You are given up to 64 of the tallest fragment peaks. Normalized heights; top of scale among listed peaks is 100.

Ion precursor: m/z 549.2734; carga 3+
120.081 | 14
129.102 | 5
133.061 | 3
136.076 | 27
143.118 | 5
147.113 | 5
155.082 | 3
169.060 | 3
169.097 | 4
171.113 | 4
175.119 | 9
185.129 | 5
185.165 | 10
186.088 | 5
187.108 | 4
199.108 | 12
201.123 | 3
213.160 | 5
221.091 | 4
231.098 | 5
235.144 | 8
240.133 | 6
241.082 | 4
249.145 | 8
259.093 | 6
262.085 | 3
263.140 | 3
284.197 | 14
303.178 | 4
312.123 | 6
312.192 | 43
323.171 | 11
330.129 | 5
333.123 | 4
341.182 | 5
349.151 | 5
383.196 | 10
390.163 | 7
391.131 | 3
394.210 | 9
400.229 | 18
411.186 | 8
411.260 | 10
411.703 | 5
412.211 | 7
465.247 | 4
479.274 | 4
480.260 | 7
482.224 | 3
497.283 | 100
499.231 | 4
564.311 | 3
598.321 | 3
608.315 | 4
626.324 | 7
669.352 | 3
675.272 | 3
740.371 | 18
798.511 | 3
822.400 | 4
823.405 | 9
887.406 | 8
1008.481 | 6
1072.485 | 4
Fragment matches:
y1 +R: 175.119
y3 +GA: 303.178
y4 +P: 400.229
y5 +P: 497.283
y5++: 249.145
y6 +E: 626.324
y7 +N: 740.371
y8 +M[Oxidation]: 887.406
y10 +GQ: 1072.485
b2 +[Formyl]-VA: 199.108
b3 +L: 312.192
b4 +V: 411.260
y5-NH3: 480.260
y6-H2O: 608.315
y9-H2O++: 499.231
y10-CH4SO: 1008.481
a2: 171.113
a3: 284.197
precursor++: 823.405
internal PG: 155.082
internal AL: 185.129
internal LV-CO: 185.165
internal GQ: 186.088
internal LV: 213.160
internal YG: 221.091
internal VY-CO: 235.144
internal M[Oxidation]N: 262.085
internal VY: 263.140
internal PPGA: 323.171
internal GQM[Oxidation]: 333.123
internal YGQ: 349.151
internal M[Oxidation]NE: 391.131
immonium Y: 136.076
Proposed peptides:
- [Formyl]-VALVYGQM[Oxidation]NEPPGAR	0.85
Mods: formylation on the N-terminus and oxidation on M8 | Error: +3.3 ppm | Intensity explained: 71% | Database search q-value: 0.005 | Precursor neutral mass: 1644.798 Da

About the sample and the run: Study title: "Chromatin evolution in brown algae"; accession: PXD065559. Recorded for this sample: organism: Undaria pinnatifida; medium: Provasoli enriched seawater; extract: acid-extracted histones, in-gel trypsin digest; method: Orbitrap Astral, data-dependent acquisition. Cleavage enzyme: trypsin. Fragmentation type: HCD.